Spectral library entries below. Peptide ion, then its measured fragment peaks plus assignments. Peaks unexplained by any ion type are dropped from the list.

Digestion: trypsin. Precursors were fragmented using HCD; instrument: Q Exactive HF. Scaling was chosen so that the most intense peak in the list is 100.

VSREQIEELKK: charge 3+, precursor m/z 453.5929
101.071	6% <imm(Q)>
102.055	19% <imm(E)>
129.102	100% <y1-H2O>
130.087	18% <y1-NH3>
147.113	25% <y1>
159.113	5% <a2>
187.107	3% <b2>
215.140	5% <int IE-CO>
242.187	13% <int LK>
243.135	3% <int IE>
257.198	5% <y2-H2O>
259.093	6% <int EE>
275.207	18% <y2>
300.659	12% <b5^2+>
314.686	7% <y5-H2O^2+>
343.205	15% <b3>
388.293	12% <y3>
472.253	6% <b4>
499.323	6% <y4-H2O>
501.240	9% <int SREQ>
517.341	17% <y4>
572.315	9% <a5>
586.836	10% <y9^2+>
600.310	53% <b5>
621.351	8% <y10-H2O^2+>
621.843	21% <y10-NH3^2+>
630.353	92% <y10^2+>
685.405	5% <a6>
713.394	10% <b6>
842.442	3% <b7>
971.481	3% <b8>
Match confidence: 99%

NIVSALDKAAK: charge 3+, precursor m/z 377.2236
84.081	20% <imm(K-NH3)>
86.097	78% <imm(L/I)>
87.056	13% <a1>
88.040	13% <imm(D)>
129.102	25% <y1-H2O>
130.086	9% <y1-NH3>
131.081	25% <int SA-CO>
147.113	16% <y1>
159.076	14% <int SA>
159.112	16% <int VS-CO>
169.098	8% <int VS-H2O>
187.108	13% <int VS>
200.139	100% <a2>
218.149	5% <y2>
228.134	12% <b2>
244.130	8% <int DK>
266.657	2% <y5^2+>
289.187	11% <y3>
310.176	2% <b3-NH3>
323.201	15% <y6^2+>
358.718	21% <y7^2+>
386.202	2% <int DKAA>
387.187	2% <int SALD>
402.234	47% <y8^2+>
417.281	11% <y4>
428.252	4% <int ALDK>
442.762	4% <y9-H2O^2+>
451.770	11% <y9^2+>
532.308	23% <y5>
645.391	26% <y6>
716.430	19% <y7>
803.459	30% <y8>
Match confidence: 99%

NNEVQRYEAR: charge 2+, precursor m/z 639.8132
102.056	2% <imm(E)>
112.087	3% <imm(R-NH3)>
136.076	3% <imm(Y)>
158.093	3% <y1-NH3>
175.120	39% <y1>
212.068	9% <b2-NH3>
229.095	21% <b2>
229.129	8% <y2-NH3>
244.092	2% <int NE>
246.157	100% <y2>
341.108	9% <b3-NH3>
358.135	20% <b3>
375.198	3% <y3>
440.181	2% <b4-NH3>
461.250	18% <y7^2+>
525.773	3% <y8^2+>
538.264	12% <y4>
574.282	3% <y9-NH3^2+>
630.812	10% <p-H2O^2+>
631.302	95% <p-NH3^2+>
677.337	8% <y5-NH3>
724.343	2% <b6-NH3>
741.360	3% <b6>
805.396	23% <y6-NH3>
904.458	22% <y7-NH3>
1005.478	16% <a8>
1016.461	9% <b8-NH3>
1033.478	65% <b8>
1104.516	14% <b9>
Match confidence: 99%

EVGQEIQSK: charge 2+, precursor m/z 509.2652
72.081	33% <imm(V)>
84.045	16% <imm(E-H2O)>
84.081	15% <imm(K-NH3)>
86.097	19% <imm(L/I)>
101.071	12% <imm(Q)>
102.056	17% <a1>
129.102	25% <y1-H2O>
130.087	7% <y1-NH3>
147.113	18% <y1>
186.087	31% <int GQ>
201.124	100% <a2>
211.108	20% <b2-H2O>
216.098	7% <int QS>
229.119	10% <b2>
234.145	33% <y2>
240.099	8% <int QE-H2O>
258.109	8% <int QE>
285.156	14% <int VGQ>
315.129	18% <int GQE>
344.193	13% <y3-H2O>
345.177	21% <y3-NH3>
357.693	7% <y6-H2O^2+>
362.203	23% <y3>
386.698	9% <y7-NH3^2+>
396.187	7% <b4-H2O>
428.211	6% <int GQEI>
475.288	21% <y4>
525.232	6% <b5-H2O>
586.317	6% <y5-H2O>
604.330	30% <y5>
715.364	11% <y6-NH3>
772.387	10% <y7-NH3>
789.409	46% <y7>
Match confidence: 99%

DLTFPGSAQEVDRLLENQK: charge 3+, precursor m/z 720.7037
201.123	50% <a2>
221.128	15% <int TF-CO>
229.117	23% <b2>
242.112	3% <int PGS>
249.122	2% <int TF>
258.144	3% <y2-NH3>
312.154	43% <b3-H2O>
330.165	23% <b3>
389.213	9% <y3>
441.208	2% <int PGSAQ>
459.220	6% <b4-H2O>
518.249	5% <y4>
570.250	3% <int PGSAQE>
793.904	12% <y14^2+>
794.404	13% <y14^2+ isotope>
833.433	7% <y15-H2O^2+>
833.923	16% <y15-NH3^2+>
842.435	100% <y15^2+>
900.525	7% <y7>
915.969	13% <y16^2+>
966.501	11% <y17^2+>
1114.616	2% <y9>
1243.658	4% <y10>
Match confidence: 99%

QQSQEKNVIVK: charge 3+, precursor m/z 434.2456
101.072	21% <a1>
102.055	6% <imm(E)>
129.103	100% <y1-H2O>
130.087	65% <y1-NH3>
147.113	96% <y1>
185.166	12% <int VI-CO>
186.124	10% <int NV-CO>
213.161	9% <int VI>
214.119	14% <int NV>
216.099	15% <int QS>
228.171	11% <y2-H2O>
239.115	10% <b2-H2O>
240.099	39% <b2-NH3>
246.182	63% <y2>
257.126	6% <b2>
326.147	7% <b3-H2O>
327.132	14% <b3-NH3>
327.203	12% <int NVI>
350.742	6% <y6^2+>
359.266	27% <y3>
406.256	9% <y7-H2O^2+>
413.199	11% <b7-H2O^2+>
428.244	38% <p-H2O^3+>
454.210	18% <b4-H2O>
458.335	13% <y4>
462.730	23% <b8-H2O^2+>
470.287	7% <y8-H2O^2+>
470.781	14% <y8-NH3^2+>
519.276	6% <b9-H2O^2+>
522.809	28% <y9^2+>
572.379	21% <y5>
578.329	14% <y10-NH3^2+>
583.246	13% <b5-H2O>
700.475	7% <y6>
711.345	8% <b6-H2O>
826.378	9% <b7-NH3>
829.517	9% <y7>
925.447	10% <b8-NH3>
Match confidence: 99%